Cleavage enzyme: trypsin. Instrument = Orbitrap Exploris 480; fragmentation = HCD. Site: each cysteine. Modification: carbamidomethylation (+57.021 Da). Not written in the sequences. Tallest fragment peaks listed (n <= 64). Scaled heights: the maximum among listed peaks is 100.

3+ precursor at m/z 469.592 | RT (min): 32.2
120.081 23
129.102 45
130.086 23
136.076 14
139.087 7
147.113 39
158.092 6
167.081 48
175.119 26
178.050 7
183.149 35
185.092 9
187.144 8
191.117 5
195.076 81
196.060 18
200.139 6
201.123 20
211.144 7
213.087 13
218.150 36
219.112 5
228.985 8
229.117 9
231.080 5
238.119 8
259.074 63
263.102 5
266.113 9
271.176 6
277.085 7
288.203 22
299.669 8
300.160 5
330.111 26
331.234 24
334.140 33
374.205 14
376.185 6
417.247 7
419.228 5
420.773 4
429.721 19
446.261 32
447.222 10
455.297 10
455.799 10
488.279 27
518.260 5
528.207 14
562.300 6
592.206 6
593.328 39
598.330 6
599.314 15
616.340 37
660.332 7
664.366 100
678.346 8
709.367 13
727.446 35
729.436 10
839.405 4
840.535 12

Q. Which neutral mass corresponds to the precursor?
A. The m/z less the proton mass (1.00728), all multiplied by 3, is 1405.754 Da.

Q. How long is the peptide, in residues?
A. Length: 12 residues.

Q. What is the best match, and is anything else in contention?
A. YKDAVTIQAEIR
Conf.: almost certain

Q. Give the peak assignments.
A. y1+ (175.119) | y2+ (288.203) | y3+ (417.247) | y4+ (488.279) | y5+ (616.340) | b6+ (678.346) | y1-NH3+ (158.092) | y2-NH3+ (271.176) | y5-H2O+ (598.330) | y5-NH3+ (599.314) | y5-H2O++ (299.669) | y5-NH3++ (300.160) | b6-H2O+ (660.332) | Y immonium (136.076)

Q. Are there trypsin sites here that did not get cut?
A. Yes, 1; the enzyme did not cut after K2.

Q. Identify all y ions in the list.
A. y1, y2, y3, y4 and y5.